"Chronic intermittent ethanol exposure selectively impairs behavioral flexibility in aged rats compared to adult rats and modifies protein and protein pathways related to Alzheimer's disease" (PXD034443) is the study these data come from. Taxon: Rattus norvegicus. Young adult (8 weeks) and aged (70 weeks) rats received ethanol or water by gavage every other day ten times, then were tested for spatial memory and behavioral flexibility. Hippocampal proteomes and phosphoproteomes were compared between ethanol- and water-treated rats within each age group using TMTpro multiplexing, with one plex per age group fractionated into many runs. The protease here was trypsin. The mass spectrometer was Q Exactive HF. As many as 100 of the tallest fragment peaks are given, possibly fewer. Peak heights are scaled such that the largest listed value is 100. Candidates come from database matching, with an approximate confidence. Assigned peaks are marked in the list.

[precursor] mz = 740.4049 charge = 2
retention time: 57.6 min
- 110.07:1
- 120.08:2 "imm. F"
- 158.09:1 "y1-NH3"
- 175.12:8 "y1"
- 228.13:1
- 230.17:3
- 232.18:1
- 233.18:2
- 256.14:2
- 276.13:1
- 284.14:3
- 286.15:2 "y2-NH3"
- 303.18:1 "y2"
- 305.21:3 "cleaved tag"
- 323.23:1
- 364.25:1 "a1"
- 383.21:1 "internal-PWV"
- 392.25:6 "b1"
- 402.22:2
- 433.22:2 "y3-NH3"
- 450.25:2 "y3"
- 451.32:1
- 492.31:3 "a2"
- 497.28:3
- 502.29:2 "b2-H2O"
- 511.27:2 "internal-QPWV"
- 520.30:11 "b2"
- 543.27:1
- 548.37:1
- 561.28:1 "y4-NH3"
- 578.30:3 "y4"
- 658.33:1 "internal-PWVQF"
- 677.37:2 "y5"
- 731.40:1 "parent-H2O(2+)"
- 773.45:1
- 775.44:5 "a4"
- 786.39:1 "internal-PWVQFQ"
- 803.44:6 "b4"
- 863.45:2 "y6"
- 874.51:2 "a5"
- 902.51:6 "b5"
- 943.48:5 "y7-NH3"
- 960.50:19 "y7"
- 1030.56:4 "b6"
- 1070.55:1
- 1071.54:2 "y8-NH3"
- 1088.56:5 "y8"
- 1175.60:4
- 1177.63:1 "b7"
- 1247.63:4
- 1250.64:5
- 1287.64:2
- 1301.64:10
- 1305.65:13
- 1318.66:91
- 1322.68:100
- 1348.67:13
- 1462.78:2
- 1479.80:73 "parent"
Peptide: (tmtpro)-SQPWVQFQR (99%)
Formula: C62[13C]7H103N17[15N]2O17
Calculated mass: 1478.7955 Da
Mass error: -0.2 ppm
Matched intensity: 41%
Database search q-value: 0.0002
Protein match: Family with sequence similarity 171, member A2 (Fam171a2, D3ZT47)
Protein positions: 150-158
Order not shown by the fragments: none